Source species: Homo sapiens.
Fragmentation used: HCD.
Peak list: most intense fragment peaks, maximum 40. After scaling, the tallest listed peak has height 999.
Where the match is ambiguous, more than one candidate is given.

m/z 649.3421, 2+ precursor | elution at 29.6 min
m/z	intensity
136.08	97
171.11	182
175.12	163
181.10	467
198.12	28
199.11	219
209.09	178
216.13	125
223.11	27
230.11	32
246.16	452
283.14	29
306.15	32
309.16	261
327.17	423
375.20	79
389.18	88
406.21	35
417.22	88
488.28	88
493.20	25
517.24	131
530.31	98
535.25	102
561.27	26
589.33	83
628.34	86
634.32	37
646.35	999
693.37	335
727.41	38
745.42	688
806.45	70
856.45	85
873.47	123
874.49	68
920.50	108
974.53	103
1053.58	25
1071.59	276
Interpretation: EPPTQVGTLEAR
Est. probability: 0.99
Not ruled out: n/a
Theoretical neutral mass: 1296.6674 Da; Share of listed intensity explained: 67%; Source protein: Transmembrane protein C16orf54 (C16orf54, Q6UWD8); Stretches of unproven order: E1-P2, T4-Q5
Fragment assignments: 646.35 is y6, 745.42 is y7, 246.16 is y2, 327.17 is int. PTQ, 1071.59 is y10, 309.16 is int. PTQ-H2O, 199.11 is a2, 209.09 is b2-H2O, 175.12 is y1, 974.53 is y9, 535.25 is b5-H2O, 488.28 is y4, 628.34 is y6-H2O, 856.45 is y8-NH3, 589.33 is y5, 375.20 is y3, 727.41 is y7-H2O, 634.32 is b6-H2O, 230.11 is int. TQ, 306.15 is b3-H2O, 1053.58 is y10-H2O